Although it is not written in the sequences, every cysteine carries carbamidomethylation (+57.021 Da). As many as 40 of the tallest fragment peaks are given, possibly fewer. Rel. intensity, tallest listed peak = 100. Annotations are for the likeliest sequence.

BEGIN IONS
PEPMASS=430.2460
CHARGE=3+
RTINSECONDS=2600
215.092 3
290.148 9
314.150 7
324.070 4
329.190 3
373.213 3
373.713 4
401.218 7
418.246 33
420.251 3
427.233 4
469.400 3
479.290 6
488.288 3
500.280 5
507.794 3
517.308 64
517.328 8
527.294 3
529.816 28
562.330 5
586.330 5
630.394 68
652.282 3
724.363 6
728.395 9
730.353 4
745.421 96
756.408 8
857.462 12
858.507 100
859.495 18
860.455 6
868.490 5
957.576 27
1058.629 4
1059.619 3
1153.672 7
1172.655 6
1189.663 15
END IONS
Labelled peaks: {"y2": 290.148, "b3-H2O": 314.150, "y6^2": 373.213, "y3-NH3": 401.218, "y3": 418.246, "y8^2": 479.290, "y4-NH3": 500.280, "y4": 517.308, "y9^2": 529.816, "y10-H2O^2": 586.330, "y5": 630.394, "y6-NH3": 728.395, "y6": 745.421, "y7": 858.507, "y8": 957.576, "y9": 1058.629, "y10": 1189.663}
Leading candidate: VMTVLDIVKDR (prob. 0.99)
Molecular formula: C56H101N15O17S
Calculated mass: 1287.7221 Da
Precursor error: -4.6 ppm
Explained intensity: 79%
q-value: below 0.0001
Neutral mass: 1287.716 Da

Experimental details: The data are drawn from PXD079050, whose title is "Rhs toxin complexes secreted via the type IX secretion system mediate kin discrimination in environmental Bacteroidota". The sample comes from Chryseobacterium nematophagum. The study asks how Rhs toxin complexes (RtnA, RtnB, RtnC) of Chryseobacterium nematophagum are secreted and whether secretion depends on the type IX secretion system. Culture supernatant proteins (secretomes) from wild type and a T9SS mutant were compared by label-free proteomics, three replicates each. Sample conditions: material: culture supernatant (secreted proteins); time: overnight culture; extract: TCA precipitation. The protease used was trypsin. The measurements were made on timsTOF HT.